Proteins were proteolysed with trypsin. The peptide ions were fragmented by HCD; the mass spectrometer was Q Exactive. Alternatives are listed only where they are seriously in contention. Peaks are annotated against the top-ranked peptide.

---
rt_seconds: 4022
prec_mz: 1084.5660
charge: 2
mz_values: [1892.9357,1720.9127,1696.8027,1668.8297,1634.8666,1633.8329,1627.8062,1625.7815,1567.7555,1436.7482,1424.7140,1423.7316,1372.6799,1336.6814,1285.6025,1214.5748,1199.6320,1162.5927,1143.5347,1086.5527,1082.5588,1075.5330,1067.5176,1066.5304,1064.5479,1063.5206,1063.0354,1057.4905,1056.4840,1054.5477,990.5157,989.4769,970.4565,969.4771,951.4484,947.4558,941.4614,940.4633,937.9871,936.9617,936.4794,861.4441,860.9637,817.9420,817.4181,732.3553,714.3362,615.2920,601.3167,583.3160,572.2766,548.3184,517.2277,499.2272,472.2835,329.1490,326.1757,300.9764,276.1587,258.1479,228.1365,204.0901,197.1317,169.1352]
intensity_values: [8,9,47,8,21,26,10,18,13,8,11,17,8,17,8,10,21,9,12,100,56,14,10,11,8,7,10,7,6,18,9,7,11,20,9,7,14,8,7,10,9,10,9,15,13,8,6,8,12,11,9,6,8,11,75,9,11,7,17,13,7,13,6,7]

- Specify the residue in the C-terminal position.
  Lysine (K)

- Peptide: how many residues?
  The peptide has 21 residues.

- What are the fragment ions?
  258.1479 (y2-H2O) | 276.1587 (y2) | 329.1490 (b4-H2O) | 472.2835 (y4) | 517.2277 (b6-H2O) | 548.3184 (internal-PISHL) | 583.3160 (y5-H2O) | 601.3167 (y5) | 714.3362 (y6-H2O) | 732.3553 (y6) | 860.9637 (y16++) | 937.9871 (b19-H2O++) | 951.4484 (b10-H2O) | 969.4771 (b10) | 990.5157 (y19++) | 1064.5479 (b11-H2O) | 1075.5330 (prec-H2O++) | 1082.5588 (b11) | 1086.5527 (y10) | 1199.6320 (y11) | 1336.6814 (y12) | 1423.7316 (y13) | 1436.7482 (b15) | 1567.7555 (b16) | 1633.8329 (y15) | 1668.8297 (a17) | 1696.8027 (b17) | 1720.9127 (y16) | 1892.9357 (b19)

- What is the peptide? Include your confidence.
  TSSATSPISHLPGSLMEPVEK
Estimated probability: 99%

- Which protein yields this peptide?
  FAST kinase domain-containing protein 4 (TBRG4, Q969Z0), residues 40 to 60.

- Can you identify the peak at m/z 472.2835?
  Identity of m/z 472.2835: y4 - the last 4 residues (PVEK), charge 1+.

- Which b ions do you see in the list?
  b10, b11, b15, b16, b17 and b19.

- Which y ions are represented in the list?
  y2, y4, y5, y6, y10, y11, y12, y13, y15, y16 and y19.